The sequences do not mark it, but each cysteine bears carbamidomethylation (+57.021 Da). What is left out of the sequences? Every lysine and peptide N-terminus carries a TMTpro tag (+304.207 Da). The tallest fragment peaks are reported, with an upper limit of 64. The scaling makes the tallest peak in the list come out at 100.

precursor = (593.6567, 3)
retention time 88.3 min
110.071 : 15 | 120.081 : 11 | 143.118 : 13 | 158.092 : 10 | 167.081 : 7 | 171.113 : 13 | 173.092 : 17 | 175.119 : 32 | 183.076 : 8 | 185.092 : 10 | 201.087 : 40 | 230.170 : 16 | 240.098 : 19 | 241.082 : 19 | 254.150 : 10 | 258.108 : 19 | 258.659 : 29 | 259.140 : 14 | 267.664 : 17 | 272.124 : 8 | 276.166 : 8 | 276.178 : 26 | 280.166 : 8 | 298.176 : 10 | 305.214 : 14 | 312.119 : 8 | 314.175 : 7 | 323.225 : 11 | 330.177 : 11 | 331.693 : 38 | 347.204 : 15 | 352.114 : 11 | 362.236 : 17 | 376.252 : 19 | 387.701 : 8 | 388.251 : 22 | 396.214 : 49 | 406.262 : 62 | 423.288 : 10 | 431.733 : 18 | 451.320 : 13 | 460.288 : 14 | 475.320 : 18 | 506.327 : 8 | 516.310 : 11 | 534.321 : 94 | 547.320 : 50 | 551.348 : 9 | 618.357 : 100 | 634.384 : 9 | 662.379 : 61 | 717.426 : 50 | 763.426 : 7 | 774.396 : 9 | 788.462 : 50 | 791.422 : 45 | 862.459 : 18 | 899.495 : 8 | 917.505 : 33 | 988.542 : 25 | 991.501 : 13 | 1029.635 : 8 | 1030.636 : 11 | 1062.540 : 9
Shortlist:
- TQQEAEAVASLATR (0.99)
Calculated monoisotopic mass: 1777.9495 Da; Explained intensity: 67%; Cleavages seen: 13 of 13; Protein match: FH1/FH2 domain-containing protein 3 (FHOD3, Q2V2M9)
Fragment annotation: 143.12 (AV-CO internal), 158.09 (y1-NH3), 171.11 (AV internal), 173.09 (AT internal), 175.12 (y1), 183.08 (EA-H2O internal), 201.09 (EA internal), 240.10 (QE-H2O internal), 258.11 (QE internal), 259.14 (y2-NH3), 272.12 (AEA internal), 276.17 (y2), 305.21 (cleaved tag), 330.18 (y3-NH3), 347.20 (y3), 406.26 (b1), 460.29 (y4), 506.33 (a2), 516.31 (b2-H2O), 534.32 (b2), 547.32 (y5), 618.36 (y6), 634.38 (a3), 662.38 (b3), 717.43 (y7), 763.43 (a4), 774.40 (b4-NH3), 788.46 (y8), 791.42 (b4), 862.46 (b5), 899.50 (y9-H2O), 917.51 (y9), 988.54 (y10), 991.50 (b6), 1062.54 (b7)

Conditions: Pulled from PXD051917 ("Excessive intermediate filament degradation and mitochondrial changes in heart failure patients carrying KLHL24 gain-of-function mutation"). The analysed material came from Homo sapiens. The sample was digested using trypsin. How were the spectra acquired? On Orbitrap Exploris 480, using HCD.